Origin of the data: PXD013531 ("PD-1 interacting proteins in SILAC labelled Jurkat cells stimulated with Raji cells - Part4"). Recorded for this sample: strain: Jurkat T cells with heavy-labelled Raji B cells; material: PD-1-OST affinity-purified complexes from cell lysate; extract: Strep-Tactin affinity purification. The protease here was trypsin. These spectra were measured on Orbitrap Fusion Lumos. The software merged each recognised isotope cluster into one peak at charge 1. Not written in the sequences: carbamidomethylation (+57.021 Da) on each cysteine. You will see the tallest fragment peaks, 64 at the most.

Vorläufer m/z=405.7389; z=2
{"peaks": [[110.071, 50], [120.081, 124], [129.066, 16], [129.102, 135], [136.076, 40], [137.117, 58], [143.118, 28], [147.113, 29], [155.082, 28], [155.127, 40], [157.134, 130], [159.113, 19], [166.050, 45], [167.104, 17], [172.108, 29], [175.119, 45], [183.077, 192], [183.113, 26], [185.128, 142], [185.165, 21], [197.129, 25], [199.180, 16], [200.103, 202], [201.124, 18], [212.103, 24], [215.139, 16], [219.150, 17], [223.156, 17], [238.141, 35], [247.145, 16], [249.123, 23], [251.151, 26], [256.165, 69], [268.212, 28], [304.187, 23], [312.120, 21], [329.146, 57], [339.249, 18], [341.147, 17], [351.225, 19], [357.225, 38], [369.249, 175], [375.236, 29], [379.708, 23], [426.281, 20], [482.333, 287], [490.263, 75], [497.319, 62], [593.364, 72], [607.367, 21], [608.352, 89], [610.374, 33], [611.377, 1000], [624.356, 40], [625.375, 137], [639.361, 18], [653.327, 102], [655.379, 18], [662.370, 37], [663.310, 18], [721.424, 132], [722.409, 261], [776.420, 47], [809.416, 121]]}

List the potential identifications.
AQEILAR[Label:13C(6)15N(4)]
How sure: 99%

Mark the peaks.
172.108,a2
183.077,b2-17
185.128,y1
200.103,b2
256.165,y2
312.120,b3-17
329.146,b3
369.249,y3
482.333,y4
593.364,y5-18
611.377,y5
721.424,y6-18
722.409,y6-17

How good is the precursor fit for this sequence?
Compared with the calculated m/z (405.7390), the error amounts to -0.3 ppm.

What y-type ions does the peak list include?
y1, y2, y3, y4 and y5.

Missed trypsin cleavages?
There are none.

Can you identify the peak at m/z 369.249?
The annotation at m/z 369.249 is y3, which stands for the last 3 residues (LAR), charge 1+.